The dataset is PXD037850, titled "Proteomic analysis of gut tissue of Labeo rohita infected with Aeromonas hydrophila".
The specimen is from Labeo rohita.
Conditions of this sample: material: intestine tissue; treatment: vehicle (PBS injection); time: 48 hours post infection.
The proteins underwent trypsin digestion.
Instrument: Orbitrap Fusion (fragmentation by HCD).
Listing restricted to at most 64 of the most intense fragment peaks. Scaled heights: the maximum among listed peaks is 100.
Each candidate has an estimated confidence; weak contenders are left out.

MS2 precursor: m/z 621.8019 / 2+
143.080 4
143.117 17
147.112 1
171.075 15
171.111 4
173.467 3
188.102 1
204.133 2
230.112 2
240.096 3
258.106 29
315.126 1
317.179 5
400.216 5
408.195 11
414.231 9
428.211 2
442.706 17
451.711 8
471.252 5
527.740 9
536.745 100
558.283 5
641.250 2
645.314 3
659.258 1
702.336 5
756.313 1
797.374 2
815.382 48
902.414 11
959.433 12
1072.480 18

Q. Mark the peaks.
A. y1 +K at 147.112, y2 +G at 204.133, y3 +P[+15.9949] at 317.179, y4 +P at 414.231, y5 +G at 471.252, y6 +S at 558.283, y7 +S at 645.314, y8 +G at 702.336, y9 +P[+15.9949] at 815.382, y9++ at 408.195, y10 +S at 902.414, y10++ at 451.711, y11 +G at 959.433, y12 +P[+15.9949] at 1072.480, y12++ at 536.745, b2 +GL at 171.111, b5 +P[+15.9949]GS at 428.211, y9-H2O at 797.374, y10-H2O++ at 442.706, y12-H2O++ at 527.740, a2 at 143.117, a5 at 400.216, int P[+15.9949]G-CO at 143.080, int P[+15.9949]G at 171.075, int P[+15.9949]GS-H2O at 240.096, int P[+15.9949]GS at 258.106, int GSP[+15.9949]G at 315.126

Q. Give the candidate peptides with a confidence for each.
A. GLP[+15.9949]GSP[+15.9949]GSSGPP[+15.9949]GK, 90%

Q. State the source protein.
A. Collagen alpha-2(I) chain (H4Q32_006144, A0ABQ8LQA5), residues 446 to 459 (not unique: other genes encoding it, 2).

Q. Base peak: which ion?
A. You are looking at y12++ at m/z 536.745, which corresponds to the last 12 residues (PGSPGSSGPPGK), charge 2+.

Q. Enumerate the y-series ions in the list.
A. y1, y2, y3, y4, y5, y6, y7, y8, y9, y10, y11 and y12.